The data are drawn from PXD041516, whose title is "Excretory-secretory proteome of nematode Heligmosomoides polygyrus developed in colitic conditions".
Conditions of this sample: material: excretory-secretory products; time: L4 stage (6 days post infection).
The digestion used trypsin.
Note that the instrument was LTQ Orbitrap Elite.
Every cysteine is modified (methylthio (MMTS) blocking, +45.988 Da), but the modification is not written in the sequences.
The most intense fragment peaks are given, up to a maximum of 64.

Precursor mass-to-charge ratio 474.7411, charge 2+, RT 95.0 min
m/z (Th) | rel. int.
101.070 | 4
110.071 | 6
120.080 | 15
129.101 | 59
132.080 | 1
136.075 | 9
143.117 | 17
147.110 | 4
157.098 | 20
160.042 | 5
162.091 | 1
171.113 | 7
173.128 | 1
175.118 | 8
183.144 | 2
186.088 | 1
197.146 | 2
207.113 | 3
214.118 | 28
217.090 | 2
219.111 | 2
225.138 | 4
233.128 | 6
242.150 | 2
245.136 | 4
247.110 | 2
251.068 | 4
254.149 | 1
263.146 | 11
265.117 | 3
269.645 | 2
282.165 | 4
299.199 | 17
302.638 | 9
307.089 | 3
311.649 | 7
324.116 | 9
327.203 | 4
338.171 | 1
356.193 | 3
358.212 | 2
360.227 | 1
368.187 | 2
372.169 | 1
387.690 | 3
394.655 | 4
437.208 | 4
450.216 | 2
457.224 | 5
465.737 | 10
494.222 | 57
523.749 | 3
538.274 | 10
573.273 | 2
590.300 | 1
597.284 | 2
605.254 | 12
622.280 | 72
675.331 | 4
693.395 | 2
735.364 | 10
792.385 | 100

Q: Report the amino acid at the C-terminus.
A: The residue is arginine (R).

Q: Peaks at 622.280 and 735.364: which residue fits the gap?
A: The distance between the peaks is 113.084, which fits the residue mass of leucine or isoleucine (L/I), 113.084.

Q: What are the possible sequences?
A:
1. GVGLQGICR | 0.99

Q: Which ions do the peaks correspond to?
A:
y1: 175.118
y2: 324.116
y4: 494.222
y5: 622.280
y6: 735.364
y6^2: 368.187
y7: 792.385
b2: 157.098
b3: 214.118
b4: 327.203
y2-NH3: 307.089
y5-NH3: 605.254
a2: 129.101
precursor-H2O^2: 465.737
int(GL-CO): 143.117
int(GL): 171.113
int(QG): 186.088
int(LQ): 242.150
int(GLQG): 356.193
Q immonium: 101.070